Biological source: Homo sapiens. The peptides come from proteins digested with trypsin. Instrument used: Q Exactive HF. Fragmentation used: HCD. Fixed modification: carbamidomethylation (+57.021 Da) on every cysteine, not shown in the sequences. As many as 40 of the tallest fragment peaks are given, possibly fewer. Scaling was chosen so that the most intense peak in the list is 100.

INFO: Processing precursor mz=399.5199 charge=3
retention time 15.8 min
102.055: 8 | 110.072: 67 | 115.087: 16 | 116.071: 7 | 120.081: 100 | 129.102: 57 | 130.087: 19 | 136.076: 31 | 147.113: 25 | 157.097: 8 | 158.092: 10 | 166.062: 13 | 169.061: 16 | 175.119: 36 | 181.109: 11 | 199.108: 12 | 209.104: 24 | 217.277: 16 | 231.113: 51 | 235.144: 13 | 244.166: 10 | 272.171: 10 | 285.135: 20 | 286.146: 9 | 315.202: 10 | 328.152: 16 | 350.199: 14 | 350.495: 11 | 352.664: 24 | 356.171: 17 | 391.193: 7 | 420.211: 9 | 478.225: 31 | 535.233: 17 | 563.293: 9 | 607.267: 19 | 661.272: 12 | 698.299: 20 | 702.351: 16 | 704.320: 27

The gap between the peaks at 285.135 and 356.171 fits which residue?
With a residue mass of 71.037, alanine (A) matches the gap of 71.036.

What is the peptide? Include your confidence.
FHAHPESSER (0.99)

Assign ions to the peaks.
{"175.119": "y1", "391.193": "y3", "478.225": "y4", "607.267": "y5", "704.320": "y6", "352.664": "y6++", "350.495": "y9+++", "285.135": "b2", "356.171": "b3", "158.092": "y1-NH3", "181.109": "internal HA-CO", "209.104": "internal HA", "102.055": "imm. E", "110.072": "imm. H", "120.081": "imm. F"}